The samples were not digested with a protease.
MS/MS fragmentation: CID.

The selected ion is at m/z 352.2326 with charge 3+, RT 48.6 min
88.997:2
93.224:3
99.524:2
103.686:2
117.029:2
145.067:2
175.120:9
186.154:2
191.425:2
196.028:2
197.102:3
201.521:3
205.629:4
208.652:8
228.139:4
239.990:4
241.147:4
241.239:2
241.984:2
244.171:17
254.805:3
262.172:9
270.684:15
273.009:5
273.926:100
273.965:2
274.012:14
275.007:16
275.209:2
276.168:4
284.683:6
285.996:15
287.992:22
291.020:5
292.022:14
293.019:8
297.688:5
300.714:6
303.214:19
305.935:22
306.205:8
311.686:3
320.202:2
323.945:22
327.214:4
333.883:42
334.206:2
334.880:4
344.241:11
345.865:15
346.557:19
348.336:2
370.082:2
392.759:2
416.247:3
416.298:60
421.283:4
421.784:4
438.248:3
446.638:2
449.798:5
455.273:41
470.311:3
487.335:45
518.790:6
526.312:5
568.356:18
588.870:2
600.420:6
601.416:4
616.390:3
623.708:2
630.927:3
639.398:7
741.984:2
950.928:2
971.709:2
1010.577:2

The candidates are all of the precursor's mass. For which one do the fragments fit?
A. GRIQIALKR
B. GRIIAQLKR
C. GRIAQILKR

The peptide is GRIQIALKR (A). Matched b and y ions by option: 16 for A, 8 for B and 9 for C.

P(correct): 99%
Peak identities:
416.30,y3
487.34,y4
455.27,b4
303.21,y2
346.56,precursor-17(3+)
568.36,b5
244.17,y4(2+)
175.12,y1
208.65,y3(2+)
639.40,b6
600.42,y5
300.71,y5(2+)
284.68,b5(2+)
327.21,b3
228.14,b4(2+)
421.78,y7(2+) isotope
421.28,y7(2+)
276.17,b5-17(2+)
311.69,b6-17(2+)
438.25,b4-17
470.31,y4-17
197.10,b2-17
320.20,b6(2+)